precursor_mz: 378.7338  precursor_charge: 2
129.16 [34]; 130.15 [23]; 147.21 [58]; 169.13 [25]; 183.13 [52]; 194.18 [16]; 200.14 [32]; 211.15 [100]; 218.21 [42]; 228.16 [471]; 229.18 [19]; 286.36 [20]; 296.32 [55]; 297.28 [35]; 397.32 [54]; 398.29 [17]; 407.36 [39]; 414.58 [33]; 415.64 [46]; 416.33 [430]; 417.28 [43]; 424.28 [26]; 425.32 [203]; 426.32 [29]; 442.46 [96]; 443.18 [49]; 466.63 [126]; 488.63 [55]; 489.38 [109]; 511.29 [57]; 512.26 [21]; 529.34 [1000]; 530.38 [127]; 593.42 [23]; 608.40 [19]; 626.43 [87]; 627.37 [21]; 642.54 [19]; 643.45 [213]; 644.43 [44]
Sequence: LNITPAK [0.99]
PTMs: none
Elemental formula: C34H61N9O10
Mass error: -1.4 ppm
Explained intensity: 77%
Cleavages seen: 6 of 6
Residues whose order the peaks leave open: none
Ions assigned: 129.16 (y(1)-H2O), 147.21 (y(1)), 211.15 (b(2)-NH3), 218.21 (y(2)), 228.16 (b(2)), 416.33 (y(4)), 417.28 (y(4) 13C), 424.28 (b(4)-H2O), 425.32 (b(4)-NH3), 426.32 (b(4)-NH3 13C), 442.46 (b(4)), 529.34 (y(5)), 530.38 (y(5) 13C), 593.42 (b(6)-NH3), 626.43 (y(6)-NH3), 627.37 (y(6)-NH3 13C), 643.45 (y(6)), 644.43 (y(6) 13C)

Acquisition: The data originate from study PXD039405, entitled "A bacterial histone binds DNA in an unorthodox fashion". Experimental condition: organism: Bdellovibrio bacteriovorus; material: cells; extract: sucrose gradient top fraction (soluble cytosolic proteins); method: LTQ Orbitrap Velos, CID, 120 min stepped gradient. Enzyme used for proteolysis: trypsin. The experiment used CID for fragmentation. The fragment scans are low resolution (about ±0.5 m/z).